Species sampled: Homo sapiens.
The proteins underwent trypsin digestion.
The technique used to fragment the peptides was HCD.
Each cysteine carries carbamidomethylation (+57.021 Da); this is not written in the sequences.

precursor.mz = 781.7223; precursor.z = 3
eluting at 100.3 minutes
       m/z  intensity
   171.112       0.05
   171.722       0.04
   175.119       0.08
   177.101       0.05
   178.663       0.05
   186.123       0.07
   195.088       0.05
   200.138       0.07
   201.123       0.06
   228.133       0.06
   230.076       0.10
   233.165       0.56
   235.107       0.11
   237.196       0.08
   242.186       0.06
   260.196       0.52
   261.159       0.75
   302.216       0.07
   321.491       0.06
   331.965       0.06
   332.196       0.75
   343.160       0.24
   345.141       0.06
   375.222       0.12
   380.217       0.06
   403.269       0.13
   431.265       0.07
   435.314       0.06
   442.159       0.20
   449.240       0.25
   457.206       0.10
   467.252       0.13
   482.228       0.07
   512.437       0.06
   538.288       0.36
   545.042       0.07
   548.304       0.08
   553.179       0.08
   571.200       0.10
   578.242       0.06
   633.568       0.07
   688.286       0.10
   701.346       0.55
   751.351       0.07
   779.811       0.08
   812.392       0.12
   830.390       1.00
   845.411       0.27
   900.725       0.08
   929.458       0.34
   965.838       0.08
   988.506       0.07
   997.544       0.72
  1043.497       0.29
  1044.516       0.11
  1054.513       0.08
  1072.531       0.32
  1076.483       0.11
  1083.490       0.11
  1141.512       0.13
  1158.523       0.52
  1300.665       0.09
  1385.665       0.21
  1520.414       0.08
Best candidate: IFAVGGQN(deam)GLGGLDNVEYYDIK
Estimated confidence: fairly high
Lower-ranked matches: IFAVGGQ(deam)NGLGGLDNVEYYDIK (very low)
Modifications: deamidation on N8
Error: +0.9 ppm
Intensity explained: 69%
Protein match: Kelch-like protein 7 (KLHL7, Q8IXQ5)
Position in protein: 483-504
Protein's organism: Homo sapiens
Neutral mass: 2342.145 Da
Order taken from the database: I1-F2, G5-G9, I21-K22
Labelled peaks under the best match: 171.112 [AV internal] | 228.133 [AVG internal] | 230.076 [DN internal] | 233.165 [a2] | 242.186 [y2-H2O] | 260.196 [y2] | 261.159 [b2] | 332.196 [b3] | 343.160 [LDN internal] | 375.222 [y3] | 403.269 [a4] | 431.265 [b4] | 442.159 [YYD internal] | 538.288 [y4] | 571.200 [EYYD internal] | 701.346 [y5] | 812.392 [y6-H2O] | 830.390 [y6] | 845.411 [b9] | 929.458 [y7] | 1043.497 [y8] | 1054.513 [b12-H2O] | 1072.531 [b12] | 1141.512 [y9-NH3] | 1158.523 [y9] | 1300.665 [b14] | 1385.665 [y12]